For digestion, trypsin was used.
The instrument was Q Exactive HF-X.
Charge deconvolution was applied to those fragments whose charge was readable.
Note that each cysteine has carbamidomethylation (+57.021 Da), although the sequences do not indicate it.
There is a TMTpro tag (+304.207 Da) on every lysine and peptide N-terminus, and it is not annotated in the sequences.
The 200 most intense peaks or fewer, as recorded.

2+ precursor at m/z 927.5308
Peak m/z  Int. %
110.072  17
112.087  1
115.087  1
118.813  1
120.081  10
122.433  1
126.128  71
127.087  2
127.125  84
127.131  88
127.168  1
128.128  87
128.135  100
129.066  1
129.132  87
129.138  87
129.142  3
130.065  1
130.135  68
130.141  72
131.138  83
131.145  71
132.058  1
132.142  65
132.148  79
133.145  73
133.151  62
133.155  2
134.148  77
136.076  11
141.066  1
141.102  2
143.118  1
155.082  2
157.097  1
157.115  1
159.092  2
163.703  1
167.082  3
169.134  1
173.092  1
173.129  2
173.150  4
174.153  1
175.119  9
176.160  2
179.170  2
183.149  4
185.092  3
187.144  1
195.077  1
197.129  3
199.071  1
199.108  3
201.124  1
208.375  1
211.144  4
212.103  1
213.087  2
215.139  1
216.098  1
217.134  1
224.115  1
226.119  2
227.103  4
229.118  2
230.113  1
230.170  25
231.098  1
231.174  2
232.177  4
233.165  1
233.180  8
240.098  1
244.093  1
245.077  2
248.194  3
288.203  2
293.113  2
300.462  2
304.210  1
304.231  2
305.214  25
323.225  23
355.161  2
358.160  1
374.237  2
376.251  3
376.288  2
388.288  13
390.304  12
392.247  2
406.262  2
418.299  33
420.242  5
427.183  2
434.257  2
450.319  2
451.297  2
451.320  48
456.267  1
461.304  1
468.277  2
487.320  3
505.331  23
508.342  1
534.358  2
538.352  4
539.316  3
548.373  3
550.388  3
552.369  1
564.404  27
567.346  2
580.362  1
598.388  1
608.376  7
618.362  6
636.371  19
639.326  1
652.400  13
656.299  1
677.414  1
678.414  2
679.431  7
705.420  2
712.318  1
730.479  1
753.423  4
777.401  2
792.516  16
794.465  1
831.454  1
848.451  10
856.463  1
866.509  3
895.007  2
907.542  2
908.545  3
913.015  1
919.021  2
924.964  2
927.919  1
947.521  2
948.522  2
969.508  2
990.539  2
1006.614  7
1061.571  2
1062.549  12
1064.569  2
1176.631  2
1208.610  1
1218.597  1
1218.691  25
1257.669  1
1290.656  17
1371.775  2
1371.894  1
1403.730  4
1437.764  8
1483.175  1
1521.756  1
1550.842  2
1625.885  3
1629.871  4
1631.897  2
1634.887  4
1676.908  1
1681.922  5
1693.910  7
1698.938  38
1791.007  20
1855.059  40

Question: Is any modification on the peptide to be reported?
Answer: Nope.

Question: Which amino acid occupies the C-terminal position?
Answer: K, lysine.

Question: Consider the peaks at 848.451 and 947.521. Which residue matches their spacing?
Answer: The separation is 99.070, consistent with valine (V) at residue mass 99.068.

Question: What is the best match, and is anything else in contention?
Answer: ISMPDVDLDLK
Probability correct: 0.99

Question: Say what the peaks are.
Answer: 451.320 (y1), 564.404 (y2), 679.431 (y3), 792.516 (y4), 907.542 (y5), 1006.614 (y6), 1218.691 (y8), 418.299 (b1), 505.331 (b2), 636.371 (b3), 848.451 (b5), 947.521 (b6), 1062.549 (b7), 1290.656 (b9), 1403.730 (b10), 487.320 (b2-H2O), 618.362 (b3-H2O), 390.304 (a1), 608.376 (a3), 919.021 (parent-NH3 2+), 427.183 (internal PDVD), 305.214 (whole tag), 126.128 (reporter), 127.125 (reporter), 127.131 (reporter), 128.128 (reporter), 128.135 (reporter), 129.132 (reporter), 129.138 (reporter), 129.142 (reporter), 130.135 (reporter), 130.141 (reporter), 131.138 (reporter), 131.145 (reporter), 132.142 (reporter), 132.148 (reporter), 133.145 (reporter), 133.151 (reporter), 133.155 (reporter), 134.148 (reporter), 948.522 (b6 isotope)

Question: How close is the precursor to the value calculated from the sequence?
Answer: Theory gives m/z 927.5305; the error is then +0.3 ppm.

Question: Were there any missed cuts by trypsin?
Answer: The peptide contains none.